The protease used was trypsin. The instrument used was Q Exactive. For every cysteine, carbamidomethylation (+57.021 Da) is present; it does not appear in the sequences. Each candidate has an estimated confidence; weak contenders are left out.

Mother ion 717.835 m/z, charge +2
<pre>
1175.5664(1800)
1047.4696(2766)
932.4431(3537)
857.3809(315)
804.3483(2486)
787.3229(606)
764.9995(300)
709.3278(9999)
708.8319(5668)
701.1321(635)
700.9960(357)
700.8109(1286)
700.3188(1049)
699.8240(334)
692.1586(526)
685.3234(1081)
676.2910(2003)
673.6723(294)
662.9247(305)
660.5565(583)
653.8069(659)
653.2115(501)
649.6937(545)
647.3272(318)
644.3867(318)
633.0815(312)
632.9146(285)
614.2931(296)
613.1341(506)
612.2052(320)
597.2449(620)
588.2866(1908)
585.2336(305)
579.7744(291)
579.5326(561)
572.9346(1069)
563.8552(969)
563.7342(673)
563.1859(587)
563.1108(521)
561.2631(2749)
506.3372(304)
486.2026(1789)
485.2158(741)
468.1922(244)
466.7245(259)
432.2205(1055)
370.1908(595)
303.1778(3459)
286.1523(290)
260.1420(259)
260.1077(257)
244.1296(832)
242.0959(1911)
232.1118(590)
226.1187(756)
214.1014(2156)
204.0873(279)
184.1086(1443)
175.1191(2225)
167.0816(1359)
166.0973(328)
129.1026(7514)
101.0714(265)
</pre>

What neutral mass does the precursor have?
Subtract 1.00728 from the m/z and multiply the result by 2: 1433.655 Da.

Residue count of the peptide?
Number of residues: 11.

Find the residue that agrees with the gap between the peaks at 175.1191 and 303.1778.
The spacing comes out at 128.0587. That corresponds to glutamine (Q), residue mass 128.0586.

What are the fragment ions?
101.0714,a1
175.1191,y1
232.1118,a2
242.0959,b2-H2O
244.1296,internal KD
260.1077,b2
260.1420,internal MK
286.1523,y2-NH3
303.1778,y2
370.1908,b3-H2O
432.2205,y3
466.7245,y7 2+
485.2158,b4-H2O
486.2026,b4-NH3
561.2631,y4
579.7744,y9-NH3 2+
588.2866,y9 2+
614.2931,b5-NH3
653.8069,y10 2+
676.2910,y5
708.8319,prec-H2O 2+
709.3278,prec-NH3 2+
787.3229,y6-NH3
804.3483,y6
857.3809,b7-NH3
932.4431,y7
1047.4696,y8
1175.5664,y9

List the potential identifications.
1. QMKDKQDEEQR	99%

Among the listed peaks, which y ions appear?
y1, y2, y3, y4, y5, y6, y7, y8, y9 and y10.

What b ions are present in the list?
b2.